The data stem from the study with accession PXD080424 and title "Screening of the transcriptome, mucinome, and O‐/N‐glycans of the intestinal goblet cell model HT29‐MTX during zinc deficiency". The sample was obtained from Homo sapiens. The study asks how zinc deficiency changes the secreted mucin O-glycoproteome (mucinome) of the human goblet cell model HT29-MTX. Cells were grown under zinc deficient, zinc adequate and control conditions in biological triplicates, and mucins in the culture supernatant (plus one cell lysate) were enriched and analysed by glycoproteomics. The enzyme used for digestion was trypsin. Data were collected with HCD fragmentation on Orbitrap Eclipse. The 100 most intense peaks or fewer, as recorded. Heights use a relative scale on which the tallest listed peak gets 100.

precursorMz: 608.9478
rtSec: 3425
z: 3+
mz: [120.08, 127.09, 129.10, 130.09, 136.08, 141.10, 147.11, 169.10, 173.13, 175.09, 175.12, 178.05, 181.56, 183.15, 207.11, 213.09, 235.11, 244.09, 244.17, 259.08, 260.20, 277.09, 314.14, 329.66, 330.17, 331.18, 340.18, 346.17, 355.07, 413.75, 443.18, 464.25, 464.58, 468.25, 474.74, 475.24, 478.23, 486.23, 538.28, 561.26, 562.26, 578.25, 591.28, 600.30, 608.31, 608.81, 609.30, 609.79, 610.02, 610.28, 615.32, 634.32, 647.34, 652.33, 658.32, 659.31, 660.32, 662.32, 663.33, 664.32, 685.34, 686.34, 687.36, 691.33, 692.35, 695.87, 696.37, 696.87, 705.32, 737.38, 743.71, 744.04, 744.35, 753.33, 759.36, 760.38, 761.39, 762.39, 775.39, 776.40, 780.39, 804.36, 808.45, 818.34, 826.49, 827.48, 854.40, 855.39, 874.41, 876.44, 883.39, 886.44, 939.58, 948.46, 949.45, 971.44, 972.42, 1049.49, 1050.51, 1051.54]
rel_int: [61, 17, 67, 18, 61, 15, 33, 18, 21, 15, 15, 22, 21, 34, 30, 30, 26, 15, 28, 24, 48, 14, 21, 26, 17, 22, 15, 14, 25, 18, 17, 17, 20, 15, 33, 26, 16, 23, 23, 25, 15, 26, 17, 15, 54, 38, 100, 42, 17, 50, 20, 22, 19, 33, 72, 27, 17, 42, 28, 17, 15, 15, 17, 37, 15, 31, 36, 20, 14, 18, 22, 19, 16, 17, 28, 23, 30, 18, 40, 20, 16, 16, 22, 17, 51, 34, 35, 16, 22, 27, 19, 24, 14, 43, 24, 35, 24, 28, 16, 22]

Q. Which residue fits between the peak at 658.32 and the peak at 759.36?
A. Gap of 101.04 observed, consistent with residue mass 101.05 for threonine (T).

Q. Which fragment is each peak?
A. 136.08: immonium Y; 173.13: a2; 175.12: y1; 329.66: y5^2+; 330.17: y5^2+ M+1; 346.17: b6^2+; 486.23: y8^2+; 561.26: y4; 562.26: y4 M+1; 578.25: b5; 658.32: y5; 691.33: b6; 759.36: y6; 804.36: y13-NH3^2+; 854.40: b7; 874.41: y7; 971.44: y8

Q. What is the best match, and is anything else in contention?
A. SIHCHLYPDTPWCPR, probability 99%